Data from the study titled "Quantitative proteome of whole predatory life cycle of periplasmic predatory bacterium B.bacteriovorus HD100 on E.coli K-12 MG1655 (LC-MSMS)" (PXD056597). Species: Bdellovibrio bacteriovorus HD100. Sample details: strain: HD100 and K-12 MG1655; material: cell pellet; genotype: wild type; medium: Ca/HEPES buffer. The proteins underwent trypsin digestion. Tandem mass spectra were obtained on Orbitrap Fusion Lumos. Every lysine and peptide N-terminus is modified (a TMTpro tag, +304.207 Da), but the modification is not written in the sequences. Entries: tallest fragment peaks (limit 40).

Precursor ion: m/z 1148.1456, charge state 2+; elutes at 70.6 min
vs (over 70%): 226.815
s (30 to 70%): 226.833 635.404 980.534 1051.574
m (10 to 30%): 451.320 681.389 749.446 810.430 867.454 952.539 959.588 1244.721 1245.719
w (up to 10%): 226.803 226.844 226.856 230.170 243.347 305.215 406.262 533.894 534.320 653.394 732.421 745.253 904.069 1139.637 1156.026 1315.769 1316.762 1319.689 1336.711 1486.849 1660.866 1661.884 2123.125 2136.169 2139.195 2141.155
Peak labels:
451.320,y1
635.404,y3
749.446,y4
959.588,y6
1244.721,y9
406.262,b1
534.320,b2
681.389,b3
810.430,b4
867.454,b5
980.534,b6
1051.574,b7
1336.711,b10
732.421,y4-NH3
1319.689,b10-NH3
653.394,a3
952.539,a6
1139.637,precursor-NH3(2+)
305.215,cleaved tag
1245.719,y9 13C
Peptide matches:
* TQFEGLAPTSPINPSK (confidence 99%)
Chemical formula: C91[13C]14H169N21[15N]4O31
Monoisotopic mass: 2294.2767 Da
Bonds covered: 11 of 15
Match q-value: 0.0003
Source protein: Putative outer membrane protein (Bd3059, Q6MIT9)
Position in protein: 147-162
Stretches of unproven order: P8-S10, P11-I12, P14-S15